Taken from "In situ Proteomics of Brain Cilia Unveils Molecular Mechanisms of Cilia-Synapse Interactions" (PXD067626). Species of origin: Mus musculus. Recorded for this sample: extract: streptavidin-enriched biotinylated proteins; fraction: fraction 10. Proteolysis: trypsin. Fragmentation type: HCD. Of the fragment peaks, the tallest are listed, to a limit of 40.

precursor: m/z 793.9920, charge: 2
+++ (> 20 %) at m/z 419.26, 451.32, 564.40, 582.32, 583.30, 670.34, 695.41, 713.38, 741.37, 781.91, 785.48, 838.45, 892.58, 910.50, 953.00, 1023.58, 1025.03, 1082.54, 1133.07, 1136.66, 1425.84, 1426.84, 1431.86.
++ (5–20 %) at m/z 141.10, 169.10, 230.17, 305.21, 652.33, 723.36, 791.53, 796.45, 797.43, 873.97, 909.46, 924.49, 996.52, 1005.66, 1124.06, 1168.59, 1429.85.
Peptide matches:
- [TMTpro]-NYLTNLLK[TMTpro] | near certain, 99%
Modifications: a TMTpro tag on the N-terminus and a TMTpro tag on K8
Formula: C61[13C]14H125N13[15N]4O19
Calculated monoisotopic mass: 1585.9689 Da
Error: +0.4 ppm
Cleavages seen: 7 of 7
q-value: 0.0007
Observed mass: 1585.969 Da
Stretches of unproven order: none
Labelled peaks: 305.21: cleaved tag, 419.26: b1, 451.32: y1, 564.40: y2, 582.32: b2, 695.41: b3, 785.48: precursor-NH3++, 791.53: y4, 796.45: b4, 892.58: y5, 910.50: b5, 1005.66: y6, 1023.58: b6, 1136.66: b7